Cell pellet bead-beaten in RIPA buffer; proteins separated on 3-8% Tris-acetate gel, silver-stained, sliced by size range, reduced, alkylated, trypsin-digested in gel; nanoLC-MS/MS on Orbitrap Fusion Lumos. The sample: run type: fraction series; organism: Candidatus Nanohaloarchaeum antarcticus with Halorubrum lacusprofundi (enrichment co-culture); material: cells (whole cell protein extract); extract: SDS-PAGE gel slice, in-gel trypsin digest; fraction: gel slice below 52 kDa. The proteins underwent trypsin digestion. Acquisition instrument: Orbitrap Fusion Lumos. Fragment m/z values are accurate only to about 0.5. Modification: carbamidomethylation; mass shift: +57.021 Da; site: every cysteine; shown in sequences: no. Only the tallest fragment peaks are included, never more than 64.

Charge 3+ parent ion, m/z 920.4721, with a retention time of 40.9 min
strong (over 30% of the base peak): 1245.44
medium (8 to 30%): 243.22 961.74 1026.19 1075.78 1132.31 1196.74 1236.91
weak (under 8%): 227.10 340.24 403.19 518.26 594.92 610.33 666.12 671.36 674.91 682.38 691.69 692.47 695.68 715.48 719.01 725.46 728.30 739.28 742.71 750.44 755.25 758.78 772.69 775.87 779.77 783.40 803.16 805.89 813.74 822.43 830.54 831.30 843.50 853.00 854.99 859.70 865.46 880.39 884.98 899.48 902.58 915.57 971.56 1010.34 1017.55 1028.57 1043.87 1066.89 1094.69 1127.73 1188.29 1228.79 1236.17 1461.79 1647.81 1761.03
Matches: {"GGGVPELVEYTNRFLVGENPLDVER": "very strong, 99%"}
Modifications: none; Chemical formula: C122H191N33O40; Calculated monoisotopic mass: 2758.3926 Da; Precursor mass error: +0.7 ppm; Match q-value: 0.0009; Order not shown by the fragments: G1-V4, Y10-N12, R13-L15, E18-N19, P20-L21, E24-R25
Ion assignments:
* 1245.44 = y21^2
* 1075.78 = y18^2
* 1132.31 = y19^2
* 1026.19 = y17^2
* 1196.74 = y20^2
* 961.74 = y16^2
* 1236.91 = y21-17^2
* 243.22 = a4
* 403.19 = y3
* 1028.57 = y9
* 728.30 = y6
* 1127.73 = y10
* 610.33 = b7
* 772.69 = y13^2
* 518.26 = y4
* 1228.79 = b23^2
* 971.56 = y8
* 340.24 = a5